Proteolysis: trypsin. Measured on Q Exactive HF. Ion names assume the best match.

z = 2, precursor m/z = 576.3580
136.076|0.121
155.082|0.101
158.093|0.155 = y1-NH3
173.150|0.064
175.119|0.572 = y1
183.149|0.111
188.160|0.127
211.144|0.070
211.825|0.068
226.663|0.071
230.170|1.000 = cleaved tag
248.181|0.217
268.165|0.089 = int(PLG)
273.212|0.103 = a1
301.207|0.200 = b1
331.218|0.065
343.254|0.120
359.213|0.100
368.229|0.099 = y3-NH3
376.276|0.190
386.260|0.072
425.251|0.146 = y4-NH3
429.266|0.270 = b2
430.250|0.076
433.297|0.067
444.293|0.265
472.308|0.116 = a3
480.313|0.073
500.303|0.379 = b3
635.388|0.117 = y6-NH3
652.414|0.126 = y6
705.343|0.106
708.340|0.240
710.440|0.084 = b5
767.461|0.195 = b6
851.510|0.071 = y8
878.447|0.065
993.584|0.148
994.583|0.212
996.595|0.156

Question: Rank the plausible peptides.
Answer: {"[TMT6plex]-AQAPLGPLR": "99%"}

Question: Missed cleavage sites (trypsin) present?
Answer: No.

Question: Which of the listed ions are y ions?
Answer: y1, y6 and y8.

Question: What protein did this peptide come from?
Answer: Carboxylesterase 3A (Ces3a, Q63880), residues 69 to 77.

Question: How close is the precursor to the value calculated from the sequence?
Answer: We calculate m/z 576.3585, so the error is -0.9 ppm.